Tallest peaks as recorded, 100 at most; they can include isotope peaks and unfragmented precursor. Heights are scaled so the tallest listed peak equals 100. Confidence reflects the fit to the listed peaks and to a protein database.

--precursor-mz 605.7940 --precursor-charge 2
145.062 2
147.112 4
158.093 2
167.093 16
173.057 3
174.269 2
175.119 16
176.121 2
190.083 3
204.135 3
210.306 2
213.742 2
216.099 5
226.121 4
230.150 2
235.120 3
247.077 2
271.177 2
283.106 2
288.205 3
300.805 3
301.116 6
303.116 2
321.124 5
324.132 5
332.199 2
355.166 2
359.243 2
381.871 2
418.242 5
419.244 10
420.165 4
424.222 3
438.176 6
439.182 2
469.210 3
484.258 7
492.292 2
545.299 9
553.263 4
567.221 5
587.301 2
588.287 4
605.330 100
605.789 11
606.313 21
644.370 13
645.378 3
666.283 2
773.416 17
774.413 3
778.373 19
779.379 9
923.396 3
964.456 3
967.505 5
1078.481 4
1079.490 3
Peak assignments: y7 773.416 | y1 175.119 | y6 644.370 | y5 545.299 | y8²⁺ 484.258 | b3 438.176 | a2 216.099 | b4 567.221 | int(EH[Carbamidomethyl]) 324.132 | y8 967.505 | b3-H2O 420.165 | y7 iso1 774.413 | y2 288.205 | b8 923.396 | y6 iso1 645.378 | b5 666.283 | y1-NH3 158.093 | y3 359.243 | y1 iso1 176.121 | b3 iso1 439.182 | y2-NH3 271.177
Sequence: NEH[Carbamidomethyl]EVGEAIR
Reliability: moderate
Other possibilities: none found

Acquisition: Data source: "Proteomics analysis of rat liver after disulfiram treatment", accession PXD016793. The biological material was derived from Rattus norvegicus. Conditions of this sample: strain: Sprague-Dawley; material: liver; treatment: disulfiram; dose: 100 mg/kg body weight; medium: standard diet; time: 12 weeks. The digestion used trypsin. Fragment spectra were generated by HCD and measured on Q Exactive.